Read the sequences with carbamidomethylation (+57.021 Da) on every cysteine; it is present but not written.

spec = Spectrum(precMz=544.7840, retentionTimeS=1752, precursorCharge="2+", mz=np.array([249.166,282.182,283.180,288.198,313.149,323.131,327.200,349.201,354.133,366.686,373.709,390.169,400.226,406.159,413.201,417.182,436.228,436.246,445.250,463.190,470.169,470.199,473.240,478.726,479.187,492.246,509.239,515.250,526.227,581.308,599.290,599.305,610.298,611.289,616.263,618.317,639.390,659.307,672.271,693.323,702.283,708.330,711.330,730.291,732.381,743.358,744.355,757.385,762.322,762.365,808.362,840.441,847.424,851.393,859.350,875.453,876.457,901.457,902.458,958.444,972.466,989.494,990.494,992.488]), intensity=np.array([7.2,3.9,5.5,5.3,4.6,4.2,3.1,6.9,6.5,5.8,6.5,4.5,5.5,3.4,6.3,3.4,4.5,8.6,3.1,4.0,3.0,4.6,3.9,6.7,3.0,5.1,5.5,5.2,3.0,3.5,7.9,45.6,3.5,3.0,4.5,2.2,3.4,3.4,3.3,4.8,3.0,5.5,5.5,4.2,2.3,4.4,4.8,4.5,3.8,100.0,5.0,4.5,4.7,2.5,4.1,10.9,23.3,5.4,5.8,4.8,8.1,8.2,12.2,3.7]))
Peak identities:
y4	436.246
y5	599.305
y6	762.365
y7	875.453
y8	989.494
b3	327.200
y6-H2O	744.355
y8-NH3	972.466
b4-NH3	473.240
Rank 1: VNIYYSTTK
Confidence: 99%
Chemical formula: C50H77N11O16
Calculated mass: 1087.5550 Da
Precursor mass error: -1.4 ppm
Share of listed intensity explained: 41%
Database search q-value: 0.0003
Taxon: Flavobacterium johnsoniae
Residues whose order the peaks leave open: S6-K9

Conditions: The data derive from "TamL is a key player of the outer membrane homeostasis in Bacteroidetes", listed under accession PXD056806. The analysed material came from Flavobacterium johnsoniae. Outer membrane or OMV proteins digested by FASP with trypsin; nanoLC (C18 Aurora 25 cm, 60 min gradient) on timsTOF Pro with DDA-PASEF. Sample conditions: medium: CYE medium. The digestion used trypsin. MS used: timsTOF Pro.